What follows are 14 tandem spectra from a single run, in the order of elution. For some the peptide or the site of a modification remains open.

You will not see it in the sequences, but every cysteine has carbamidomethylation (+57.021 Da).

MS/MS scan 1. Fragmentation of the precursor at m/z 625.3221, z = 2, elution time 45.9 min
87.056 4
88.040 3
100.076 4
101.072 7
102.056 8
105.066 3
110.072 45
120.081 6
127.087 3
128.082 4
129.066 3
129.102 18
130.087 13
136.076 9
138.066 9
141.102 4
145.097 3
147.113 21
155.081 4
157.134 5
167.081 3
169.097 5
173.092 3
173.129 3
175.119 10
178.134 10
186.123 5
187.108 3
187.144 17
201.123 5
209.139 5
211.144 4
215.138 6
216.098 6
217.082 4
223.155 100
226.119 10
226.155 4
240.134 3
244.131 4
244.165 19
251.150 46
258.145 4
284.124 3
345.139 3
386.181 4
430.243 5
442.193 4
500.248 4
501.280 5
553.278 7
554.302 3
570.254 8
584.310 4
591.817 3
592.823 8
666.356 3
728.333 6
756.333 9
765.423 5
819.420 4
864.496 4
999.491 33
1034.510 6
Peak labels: 147.113: y1 | 244.165: y2 | 430.243: y3 | 999.491: y8 | 500.248: y8(2+) | 251.150: b2 | 129.102: y1-H2O | 130.087: y1-NH3 | 226.155: y2-H2O | 223.155: a2 | 211.144: int IP | 216.098: int QS | 217.082: int SE | 226.119: int PQ | 345.139: int QSE | 442.193: int PQSE | 570.254: int PQSEQ | 756.333: int PQSEQW | 101.072: immonium Q | 102.056: immonium E | 110.072: immonium H
Candidate peptides:
1. HIPQSEQWPK: 0.60
Measured neutral mass: 1248.630 Da

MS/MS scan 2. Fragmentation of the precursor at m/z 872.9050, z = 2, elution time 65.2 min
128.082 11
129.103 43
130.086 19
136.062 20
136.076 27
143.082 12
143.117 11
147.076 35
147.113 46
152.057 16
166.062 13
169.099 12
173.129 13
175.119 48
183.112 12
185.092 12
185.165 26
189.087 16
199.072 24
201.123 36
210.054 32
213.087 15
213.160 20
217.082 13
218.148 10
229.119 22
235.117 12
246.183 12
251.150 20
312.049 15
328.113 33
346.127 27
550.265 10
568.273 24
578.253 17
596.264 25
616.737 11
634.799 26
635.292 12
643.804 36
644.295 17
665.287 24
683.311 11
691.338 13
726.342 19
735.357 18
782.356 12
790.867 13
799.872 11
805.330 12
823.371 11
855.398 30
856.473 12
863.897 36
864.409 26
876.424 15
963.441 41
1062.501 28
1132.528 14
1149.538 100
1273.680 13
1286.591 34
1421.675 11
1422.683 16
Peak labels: 147.076: y1 | 963.441: y8 | 1062.501: y9 | 1149.538: y10 | 1286.591: y11 | 643.804: y11(2+) | 217.082: b2 | 346.127: b3 | 596.264: b5 | 683.311: b6 | 782.356: b7 | 735.357: b13(2+) | 799.872: b14(2+) | 1132.528: y10-NH3 | 634.799: y11-H2O(2+) | 635.292: y11-NH3(2+) | 691.338: y12-H2O(2+) | 199.072: b2-H2O | 328.113: b3-H2O | 578.253: b5-H2O | 665.287: b6-H2O | 726.342: b13-H2O(2+) | 790.867: b14-H2O(2+) | 189.087: a2 | 568.273: a5 | 863.897: precursor-H2O(2+) | 251.150: int LH
Candidate peptides:
1. ESELHSVSSRLEDEQ: 0.99
Elemental formula: C70H113N21O31; Precursor error: +2.5 ppm; Bonds covered: 8 of 14; Species: Caenorhabditis elegans; Measured neutral mass: 1743.795 Da

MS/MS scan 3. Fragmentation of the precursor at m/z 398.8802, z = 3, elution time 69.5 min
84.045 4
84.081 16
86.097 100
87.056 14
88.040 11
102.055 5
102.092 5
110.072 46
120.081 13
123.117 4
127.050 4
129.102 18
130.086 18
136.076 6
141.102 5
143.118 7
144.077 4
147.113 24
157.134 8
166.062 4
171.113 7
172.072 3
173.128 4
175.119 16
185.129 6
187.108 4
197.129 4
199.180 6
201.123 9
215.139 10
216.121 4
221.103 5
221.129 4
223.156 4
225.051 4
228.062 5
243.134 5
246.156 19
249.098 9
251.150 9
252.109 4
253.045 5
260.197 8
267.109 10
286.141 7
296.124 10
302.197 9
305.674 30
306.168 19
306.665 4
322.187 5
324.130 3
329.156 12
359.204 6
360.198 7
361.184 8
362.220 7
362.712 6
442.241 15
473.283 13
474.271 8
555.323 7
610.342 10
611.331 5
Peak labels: 175.119: y1 | 246.156: y2 | 360.198: y3 | 473.283: y4 | 610.342: y5 | 305.674: y5(2+) | 362.220: y6(2+) | 88.040: a1 | 286.141: int GDI | 322.187: int ALH | 86.097: immonium L/I | 87.056: immonium N | 110.072: immonium H
Candidate peptides:
1. N(deam)GDIALHLNAR: 0.75
2. NGDIALHLN(deam)AR: 0.20
Too few site-determining ions to place the modification firmly.
Species: Caenorhabditis elegans; Measured neutral mass: 1193.619 Da

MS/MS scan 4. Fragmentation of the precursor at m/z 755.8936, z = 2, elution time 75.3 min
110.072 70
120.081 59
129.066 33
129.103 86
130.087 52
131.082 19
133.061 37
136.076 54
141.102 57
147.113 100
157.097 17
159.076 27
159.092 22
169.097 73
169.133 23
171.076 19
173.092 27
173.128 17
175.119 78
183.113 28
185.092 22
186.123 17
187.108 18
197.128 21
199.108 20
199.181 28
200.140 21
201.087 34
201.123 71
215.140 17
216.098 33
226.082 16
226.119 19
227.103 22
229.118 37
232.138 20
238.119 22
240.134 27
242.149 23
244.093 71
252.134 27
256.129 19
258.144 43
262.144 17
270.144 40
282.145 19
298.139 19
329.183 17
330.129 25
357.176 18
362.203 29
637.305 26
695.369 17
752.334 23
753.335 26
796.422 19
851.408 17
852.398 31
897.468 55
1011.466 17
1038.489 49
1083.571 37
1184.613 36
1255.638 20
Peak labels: 147.113: y1 | 362.203: y3 | 695.369: y6 | 796.422: y7 | 897.468: y8 | 1083.571: y10 | 1184.613: y11 | 159.076: b2 | 256.129: b3 | 129.103: y1-H2O | 130.087: y1-NH3 | 258.144: y2-NH3 | 238.119: b3-H2O | 131.082: a2 | 252.134: int PAT-H2O | 270.144: int PAT | 329.183: int LSQ | 357.176: int SPAT | 136.076: immonium Y
Candidate peptides:
1. ASPATSVTTGYLSQK: 0.99
Elemental formula: C65H107N17O24; Precursor error: +3.4 ppm; Bonds covered: 9 of 14; Species: Caenorhabditis elegans; Measured neutral mass: 1509.773 Da

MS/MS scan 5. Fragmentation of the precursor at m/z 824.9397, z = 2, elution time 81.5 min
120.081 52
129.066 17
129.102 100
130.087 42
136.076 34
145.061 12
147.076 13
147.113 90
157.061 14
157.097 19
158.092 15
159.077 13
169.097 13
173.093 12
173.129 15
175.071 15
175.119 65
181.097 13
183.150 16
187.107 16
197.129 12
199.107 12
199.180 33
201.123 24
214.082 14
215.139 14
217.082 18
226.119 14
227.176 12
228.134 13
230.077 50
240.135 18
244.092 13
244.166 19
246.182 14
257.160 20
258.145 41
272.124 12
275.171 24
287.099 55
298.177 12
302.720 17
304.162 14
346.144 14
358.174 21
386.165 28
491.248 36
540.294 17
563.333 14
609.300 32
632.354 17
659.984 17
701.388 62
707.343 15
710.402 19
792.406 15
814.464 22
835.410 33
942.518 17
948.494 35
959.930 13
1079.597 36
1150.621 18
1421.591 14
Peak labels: 147.113: y1 | 275.171: y2 | 491.248: y4 | 701.388: y6 | 814.464: y7 | 942.518: y8 | 1079.597: y9 | 540.294: y9(2+) | 1150.621: y10 | 632.354: y11(2+) | 710.402: y13(2+) | 230.077: b2 | 287.099: b3 | 386.165: b4 | 707.343: b7 | 835.410: b8 | 948.494: b9 | 129.102: y1-H2O | 130.087: y1-NH3 | 257.160: y2-H2O | 258.145: y2-NH3 | 358.174: a4 | 157.097: int GV | 173.129: int IS-CO | 201.123: int IS | 217.082: int SE | 272.124: int N(deam)GV | 298.177: int PIS
Candidate peptides:
1. NN(deam)GVLAHQLPISEQK: 0.75
2. N(deam)NGVLAHQLPISEQK: 0.25
Too few site-determining ions to place the modification firmly.
Species: Caenorhabditis elegans; Measured neutral mass: 1647.865 Da

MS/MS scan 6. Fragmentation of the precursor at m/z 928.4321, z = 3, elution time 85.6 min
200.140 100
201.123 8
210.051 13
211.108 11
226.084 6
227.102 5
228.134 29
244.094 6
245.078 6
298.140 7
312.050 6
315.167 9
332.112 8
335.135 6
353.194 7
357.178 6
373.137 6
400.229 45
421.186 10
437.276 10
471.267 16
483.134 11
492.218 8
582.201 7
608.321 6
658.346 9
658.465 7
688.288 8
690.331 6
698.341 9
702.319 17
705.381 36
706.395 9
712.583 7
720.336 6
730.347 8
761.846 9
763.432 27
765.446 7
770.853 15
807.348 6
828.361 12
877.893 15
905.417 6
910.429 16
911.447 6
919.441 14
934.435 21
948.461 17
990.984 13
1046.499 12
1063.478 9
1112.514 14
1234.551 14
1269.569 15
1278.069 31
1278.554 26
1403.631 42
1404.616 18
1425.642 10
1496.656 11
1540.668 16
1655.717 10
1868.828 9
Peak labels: 400.229: y4 | 471.267: y5 | 608.321: y6 | 705.381: y7 | 353.194: y7(2+) | 948.461: y9 | 1063.478: y10 | 1403.631: y13 | 702.319: y13(2+) | 1540.668: y14 | 770.853: y14(2+) | 1655.717: y15 | 828.361: y15(2+) | 877.893: y16(2+) | 934.435: y17(2+) | 990.984: y18(2+) | 1112.514: y20(2+) | 1234.551: y22(2+) | 1278.069: y23(2+) | 228.134: b2 | 315.167: b3 | 690.331: b12(2+) | 761.846: y14-H2O(2+) | 1046.499: y19-NH3(2+) | 1269.569: y23-NH3(2+) | 211.108: b2-NH3 | 298.140: b3-NH3 | 730.347: b13-NH3(2+) | 200.140: a2 | 201.123: int LS | 227.102: int EP | 244.094: int DQ | 245.078: int DE | 357.178: int DQL | 373.137: int EDQ
Candidate peptides:
1. NLSDEDQLLVDHPQDDNEPHAPGAR with an M+1 precursor: 0.99
Elemental formula: C115H176N36O45; Bonds covered: 15 of 24; Species: Caenorhabditis elegans; Measured neutral mass: 2782.274 Da (M+1 peak)

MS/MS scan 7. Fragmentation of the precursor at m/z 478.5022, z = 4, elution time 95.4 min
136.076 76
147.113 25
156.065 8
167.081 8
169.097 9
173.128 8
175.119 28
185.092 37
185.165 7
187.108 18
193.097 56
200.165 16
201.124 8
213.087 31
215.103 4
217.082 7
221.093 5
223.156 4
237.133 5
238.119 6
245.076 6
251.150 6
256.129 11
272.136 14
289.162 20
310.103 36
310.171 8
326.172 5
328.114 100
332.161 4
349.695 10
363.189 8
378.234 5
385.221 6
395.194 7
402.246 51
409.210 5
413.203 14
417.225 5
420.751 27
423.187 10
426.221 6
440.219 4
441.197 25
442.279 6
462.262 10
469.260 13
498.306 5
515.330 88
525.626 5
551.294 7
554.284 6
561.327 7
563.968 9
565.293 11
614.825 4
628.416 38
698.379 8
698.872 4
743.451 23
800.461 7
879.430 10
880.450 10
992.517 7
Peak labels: 147.113: y1 | 363.189: y3 | 462.262: y4 | 561.327: y5 | 698.379: y6 | 349.695: y6(2+) | 525.626: y13(3+) | 563.968: y14(3+) | 221.093: b2 | 193.097: a2 | 385.221: int IRD | 498.306: int LIRD | 136.076: immonium Y
Candidate peptides:
1. GYDELIRDHIHVVSEK with an M+1 precursor: 0.65
Measured neutral mass: 1909.980 Da (M+1 peak)

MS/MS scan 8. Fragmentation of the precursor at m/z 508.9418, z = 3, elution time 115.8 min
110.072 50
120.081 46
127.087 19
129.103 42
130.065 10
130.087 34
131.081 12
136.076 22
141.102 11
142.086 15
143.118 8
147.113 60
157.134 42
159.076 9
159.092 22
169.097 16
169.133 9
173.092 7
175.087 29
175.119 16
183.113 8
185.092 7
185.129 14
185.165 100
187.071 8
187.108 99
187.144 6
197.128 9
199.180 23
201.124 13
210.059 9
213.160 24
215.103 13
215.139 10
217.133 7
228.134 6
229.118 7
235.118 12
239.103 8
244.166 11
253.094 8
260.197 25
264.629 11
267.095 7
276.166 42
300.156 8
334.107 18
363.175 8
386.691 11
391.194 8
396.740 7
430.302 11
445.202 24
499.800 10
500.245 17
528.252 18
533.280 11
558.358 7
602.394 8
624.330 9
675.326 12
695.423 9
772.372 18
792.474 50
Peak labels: 147.113: y1 | 260.197: y2 | 187.144: y3(2+) | 430.302: y4 | 558.358: y5 | 695.423: y6 | 792.474: y7 | 396.740: y7(2+) | 213.160: b2 | 129.103: y1-H2O | 130.087: y1-NH3 | 528.252: b5-H2O | 185.165: a2 | 300.156: int IAD | 334.107: int ADM(ox) | 363.175: int PHQ | 533.280: int PHQGI | 110.072: immonium H | 159.092: immonium W
Candidate peptides:
1. VIADM(ox)WPHQGILK with an M+1 precursor: 0.80
2. VIADMW(ox)PHQGILK with an M+1 precursor: 0.15
Too few site-determining ions to place the modification firmly.
Species: Caenorhabditis elegans; Measured neutral mass: 1523.804 Da (M+1 peak)

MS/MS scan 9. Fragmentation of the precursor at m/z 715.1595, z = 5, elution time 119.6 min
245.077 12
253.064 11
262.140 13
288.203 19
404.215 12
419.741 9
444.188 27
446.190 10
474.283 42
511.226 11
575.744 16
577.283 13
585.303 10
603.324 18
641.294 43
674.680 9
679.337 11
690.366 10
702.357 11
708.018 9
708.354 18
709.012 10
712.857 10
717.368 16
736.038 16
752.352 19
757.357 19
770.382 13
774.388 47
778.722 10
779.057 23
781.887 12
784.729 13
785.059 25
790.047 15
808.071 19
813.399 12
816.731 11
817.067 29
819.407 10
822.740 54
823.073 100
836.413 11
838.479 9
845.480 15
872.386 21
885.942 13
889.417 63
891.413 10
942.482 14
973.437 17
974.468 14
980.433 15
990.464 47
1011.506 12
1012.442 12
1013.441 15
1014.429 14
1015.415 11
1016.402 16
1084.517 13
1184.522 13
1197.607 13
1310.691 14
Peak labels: 288.203: y2 | 474.283: y3 | 603.324: y4 | 717.368: y5 | 774.388: y6 | 889.417: y7 | 990.464: y8 | 1084.517: b9 | 1197.607: b10 | 1310.691: b11 | 781.887: b13(2+) | 885.942: b15(2+) | 942.482: b16(2+) | 708.018: b18(3+) | 784.729: b20(3+) | 822.740: b21(3+) | 757.357: y6-NH3 | 872.386: y7-NH3 | 973.437: y8-NH3 | 446.190: int TTEN | 708.354: b18(3+) iso1 | 785.059: b20(3+) iso1 | 823.073: b21(3+) iso1
Candidate peptides:
1. VLEQDRDVELIHDHALHTTENITDGNEWIR with an M+3 precursor: 0.98
Elemental formula: C153H238N46O53; Bonds covered: 16 of 29; Species: Caenorhabditis elegans; Measured neutral mass: 3570.761 Da (M+3 peak)

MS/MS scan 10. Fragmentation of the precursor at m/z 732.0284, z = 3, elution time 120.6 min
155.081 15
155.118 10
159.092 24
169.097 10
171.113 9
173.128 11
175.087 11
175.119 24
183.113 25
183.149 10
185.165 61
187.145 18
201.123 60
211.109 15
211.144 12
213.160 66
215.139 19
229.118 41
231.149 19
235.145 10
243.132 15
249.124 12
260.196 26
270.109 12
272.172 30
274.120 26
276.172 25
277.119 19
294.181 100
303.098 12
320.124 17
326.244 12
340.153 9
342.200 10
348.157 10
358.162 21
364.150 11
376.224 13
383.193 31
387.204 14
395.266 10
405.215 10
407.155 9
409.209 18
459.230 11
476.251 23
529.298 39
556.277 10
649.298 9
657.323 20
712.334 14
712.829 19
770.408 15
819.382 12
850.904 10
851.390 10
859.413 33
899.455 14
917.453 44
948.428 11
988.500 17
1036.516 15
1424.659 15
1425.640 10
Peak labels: 294.181: y2 | 409.209: y3 | 556.277: y4 | 657.323: y5 | 770.408: y6 | 899.455: y7 | 1036.516: y8 | 859.413: y15(2+) | 276.172: b2 | 405.215: b3 | 476.251: b4 | 712.334: b13(2+) | 850.904: y15-NH3(2+) | 387.204: b3-H2O | 459.230: b4-NH3 | 348.157: int FEA | 364.150: int TFD | 383.193: int PGLD
Candidate peptides:
1. KFEAPGLDGNQHEITFDFK with an M+1 precursor: 0.99
Elemental formula: C100H145N25O31; Bonds covered: 10 of 18; Species: Caenorhabditis elegans; Measured neutral mass: 2193.063 Da (M+1 peak)

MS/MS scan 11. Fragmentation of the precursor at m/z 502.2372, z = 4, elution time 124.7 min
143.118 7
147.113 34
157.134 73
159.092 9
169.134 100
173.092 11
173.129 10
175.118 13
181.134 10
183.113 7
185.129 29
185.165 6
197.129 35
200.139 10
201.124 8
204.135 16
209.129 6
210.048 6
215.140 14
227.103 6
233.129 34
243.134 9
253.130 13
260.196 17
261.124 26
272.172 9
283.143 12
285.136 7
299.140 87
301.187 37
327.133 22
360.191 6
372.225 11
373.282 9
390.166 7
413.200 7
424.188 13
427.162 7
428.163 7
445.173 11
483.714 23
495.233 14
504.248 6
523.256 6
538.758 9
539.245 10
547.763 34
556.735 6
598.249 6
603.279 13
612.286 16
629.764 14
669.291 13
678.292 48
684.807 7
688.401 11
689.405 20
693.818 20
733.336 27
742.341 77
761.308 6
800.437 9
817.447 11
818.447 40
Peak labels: 147.113: y1 | 204.135: y2 | 301.187: y3 | 372.225: y4 | 504.248: y11(2+) | 547.763: y12(2+) | 612.286: y13(2+) | 693.818: y14(2+) | 742.341: y15(2+) | 327.133: b2 | 424.188: b3 | 523.256: b4 | 538.758: y12-H2O(2+) | 539.245: y12-NH3(2+) | 603.279: y13-H2O(2+) | 684.807: y14-H2O(2+) | 733.336: y15-H2O(2+) | 299.140: a2 | 360.191: int YPV | 390.166: int PYE
Candidate peptides:
1. YYPVPYESGLAGEGLAPGK plus a calcium ion in place of two protons (+37.947 Da), site not determined: 0.90
Species: Caenorhabditis elegans; Measured neutral mass: 2004.920 Da

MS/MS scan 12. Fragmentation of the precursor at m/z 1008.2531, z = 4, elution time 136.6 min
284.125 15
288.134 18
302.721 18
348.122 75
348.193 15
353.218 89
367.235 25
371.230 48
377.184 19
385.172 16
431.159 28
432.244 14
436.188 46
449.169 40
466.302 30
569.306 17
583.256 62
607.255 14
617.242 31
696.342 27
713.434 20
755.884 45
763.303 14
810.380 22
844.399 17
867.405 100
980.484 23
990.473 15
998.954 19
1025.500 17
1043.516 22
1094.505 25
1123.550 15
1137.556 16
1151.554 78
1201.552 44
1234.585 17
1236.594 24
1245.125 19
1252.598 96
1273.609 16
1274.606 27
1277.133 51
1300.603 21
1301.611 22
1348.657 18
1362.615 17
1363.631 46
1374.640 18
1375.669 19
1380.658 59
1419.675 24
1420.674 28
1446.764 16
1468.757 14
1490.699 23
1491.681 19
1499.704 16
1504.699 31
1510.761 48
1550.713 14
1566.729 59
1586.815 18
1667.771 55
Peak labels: 432.244: y4 | 569.306: y5 | 844.399: y7 | 1201.552: y10 | 1300.603: y11 | 1510.761: y13 | 755.884: y13(2+) | 1277.133: y23(2+) | 371.230: b4 | 1362.615: b13 | 1137.556: y10-CH4SO | 1446.764: y13-CH4SO | 1490.699: y27-NH3(2+) | 353.218: b4-H2O | 466.302: b5-H2O | 1301.611: y11 iso1
Candidate peptides:
1. AVVTITTDTEDSEIPQRTEVGSSTPLVDEIM(ox)QHADVK with an M+2 precursor: 0.90
Elemental formula: C169H279N45O66S; Bonds covered: 9 of 36; Species: Caenorhabditis elegans; Measured neutral mass: 4028.983 Da (M+2 peak)

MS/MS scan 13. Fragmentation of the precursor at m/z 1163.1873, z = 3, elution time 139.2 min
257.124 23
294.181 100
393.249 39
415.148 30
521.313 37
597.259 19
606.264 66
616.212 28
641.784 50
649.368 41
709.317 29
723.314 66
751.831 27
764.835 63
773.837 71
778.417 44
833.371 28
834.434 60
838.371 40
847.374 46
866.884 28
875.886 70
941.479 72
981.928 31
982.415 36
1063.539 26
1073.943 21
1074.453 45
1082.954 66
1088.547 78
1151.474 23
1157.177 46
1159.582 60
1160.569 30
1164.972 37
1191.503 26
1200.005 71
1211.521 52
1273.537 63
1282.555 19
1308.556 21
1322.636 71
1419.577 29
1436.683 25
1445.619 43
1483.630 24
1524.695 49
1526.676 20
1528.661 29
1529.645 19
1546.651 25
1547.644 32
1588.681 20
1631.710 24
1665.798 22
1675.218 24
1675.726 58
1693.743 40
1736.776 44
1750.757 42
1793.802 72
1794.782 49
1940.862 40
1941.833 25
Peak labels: 294.181: y2 | 393.249: y3 | 521.313: y4 | 649.368: y5 | 778.417: y6 | 941.479: y7 | 1088.547: y8 | 1159.582: y9 | 1322.636: y10 | 1524.695: y12 | 1736.776: y14 | 1793.802: y15 | 1940.862: y16 | 1631.710: y28(2+) | 1675.218: y29(2+) | 616.212: b6 | 1211.521: b11 | 606.264: b11(2+) | 1282.555: b12 | 641.784: b12(2+) | 1445.619: b13 | 723.314: b13(2+) | 1546.651: b14 | 773.837: b14(2+) | 1693.743: b15 | 847.374: b15(2+) | 1750.757: b16 | 875.886: b16(2+) | 981.928: b18(2+) | 1082.954: b20(2+) | 1200.005: b22(2+) | 1273.537: b23(2+) | 1419.577: b25(2+) | 1483.630: b26(2+) | 1547.644: b27(2+) | 597.259: b11-H2O(2+) | 1528.661: b14-H2O | 1529.645: b14-NH3 | 764.835: b14-H2O(2+) | 1675.726: b15-H2O | 838.371: b15-H2O(2+) | 866.884: b16-H2O(2+) | 1073.943: b20-H2O(2+) | 1074.453: b20-NH3(2+) | 1191.503: b22-NH3(2+) | 1588.681: b28-NH3(2+) | 1157.177: precursor-NH3(3+) | 257.124: int QQ | 415.148: int PDSD
Candidate peptides:
1. HSSSGCPNRIDAYTFGPDSDYAFYEQQVFK with an M+1 precursor: 0.99
Elemental formula: C155H216N40O51S; Bonds covered: 19 of 29; Species: Caenorhabditis elegans; Measured neutral mass: 3486.540 Da (M+1 peak)

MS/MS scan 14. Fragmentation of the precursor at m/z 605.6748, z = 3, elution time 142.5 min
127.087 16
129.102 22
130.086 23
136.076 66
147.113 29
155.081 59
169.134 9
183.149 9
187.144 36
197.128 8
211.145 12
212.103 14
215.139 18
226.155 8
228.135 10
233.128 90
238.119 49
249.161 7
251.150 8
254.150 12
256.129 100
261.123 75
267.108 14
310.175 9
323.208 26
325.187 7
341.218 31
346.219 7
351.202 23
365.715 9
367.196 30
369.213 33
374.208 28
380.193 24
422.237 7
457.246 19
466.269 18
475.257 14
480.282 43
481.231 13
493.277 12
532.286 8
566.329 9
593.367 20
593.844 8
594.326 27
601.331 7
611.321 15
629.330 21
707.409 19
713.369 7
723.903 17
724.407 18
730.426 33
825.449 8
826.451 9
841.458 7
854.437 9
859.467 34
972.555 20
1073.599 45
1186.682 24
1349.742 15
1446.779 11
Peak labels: 147.113: y1 | 310.175: y2 | 367.196: y3 | 480.282: y4 | 593.367: y5 | 730.426: y6 | 365.715: y6(2+) | 859.467: y7 | 972.555: y8 | 1073.599: y9 | 1186.682: y10 | 593.844: y10(2+) | 1349.742: y11 | 723.903: y12(2+) | 155.081: b2 | 256.129: b3 | 369.213: b4 | 466.269: b5 | 629.330: b6 | 129.102: y1-H2O | 130.086: y1-NH3 | 841.458: y7-H2O | 238.119: b3-H2O | 351.202: b4-H2O | 611.321: b6-H2O | 724.407: b7-H2O | 825.449: b8-H2O | 127.087: a2 | 228.135: a3 | 341.218: a4 | 601.331: a6 | 183.149: int LP-CO | 187.144: int TL-CO | 197.128: int TL-H2O | 211.145: int LP | 215.139: int TL | 233.128: int PY-CO | 251.150: int HI | 261.123: int PY | 267.108: int EH | 374.208: int LPY | 380.193: int IEH | 475.257: int TLPY | 493.277: int IEHI | 136.076: immonium Y
Candidate peptides:
1. PGTLPYLTIEHILGYK: 0.99
Elemental formula: C87H135N19O23; Precursor error: +2.6 ppm; Bonds covered: 14 of 15; Species: Caenorhabditis elegans; Measured neutral mass: 1814.003 Da

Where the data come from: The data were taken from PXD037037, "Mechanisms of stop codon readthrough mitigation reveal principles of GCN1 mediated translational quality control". Species in the dataset: Caenorhabditis elegans and Homo sapiens. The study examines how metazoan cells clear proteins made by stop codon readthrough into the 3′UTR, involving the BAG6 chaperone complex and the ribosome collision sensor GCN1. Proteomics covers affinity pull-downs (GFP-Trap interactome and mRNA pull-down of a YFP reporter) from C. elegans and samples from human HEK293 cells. Digestion protease: trypsin. These are HCD spectra acquired on Q Exactive HF.